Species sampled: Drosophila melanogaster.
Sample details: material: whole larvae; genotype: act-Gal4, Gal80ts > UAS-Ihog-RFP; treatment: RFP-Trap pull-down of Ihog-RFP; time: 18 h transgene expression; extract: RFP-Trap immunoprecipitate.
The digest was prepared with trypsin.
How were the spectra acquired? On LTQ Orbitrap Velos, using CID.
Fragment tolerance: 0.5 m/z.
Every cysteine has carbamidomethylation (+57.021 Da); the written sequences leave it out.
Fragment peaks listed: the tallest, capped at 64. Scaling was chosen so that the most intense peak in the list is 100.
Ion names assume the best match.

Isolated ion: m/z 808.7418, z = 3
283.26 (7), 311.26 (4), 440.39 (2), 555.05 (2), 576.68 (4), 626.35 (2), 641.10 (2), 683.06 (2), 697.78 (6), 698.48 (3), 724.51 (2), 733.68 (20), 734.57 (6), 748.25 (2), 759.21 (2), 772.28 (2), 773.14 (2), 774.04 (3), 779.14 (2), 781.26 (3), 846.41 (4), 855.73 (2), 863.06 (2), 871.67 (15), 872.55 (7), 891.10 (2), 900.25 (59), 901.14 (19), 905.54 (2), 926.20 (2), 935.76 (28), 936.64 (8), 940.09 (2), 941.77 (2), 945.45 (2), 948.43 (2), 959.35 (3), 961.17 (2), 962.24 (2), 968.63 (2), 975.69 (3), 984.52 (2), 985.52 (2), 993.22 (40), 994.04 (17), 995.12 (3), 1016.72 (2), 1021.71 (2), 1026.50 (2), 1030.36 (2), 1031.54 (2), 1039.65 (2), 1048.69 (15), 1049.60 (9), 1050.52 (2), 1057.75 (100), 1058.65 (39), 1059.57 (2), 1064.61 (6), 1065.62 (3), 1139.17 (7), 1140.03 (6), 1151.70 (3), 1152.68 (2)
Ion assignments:
ion	m/z
y10	1064.61
y11	1151.70
y11++	576.68
y14++	733.68
y16++	871.67
y17++	900.25
y18++	935.76
y19++	993.22
y20++	1057.75
y21++	1139.17
b2	311.26
b3	440.39
b5	626.35
b7	846.41
b8	959.35
b19++	1039.65
y20-H2O++	1048.69
a2	283.26
y10 iso1	1065.62
y11 iso1	1152.68
Sequence: FYEDAGYLANESPIGHTVLLSK
Conf.: 99%
PTMs: none
Share of listed intensity explained: 63%
Protein's organism: Drosophila melanogaster
Measured neutral mass: 2423.204 Da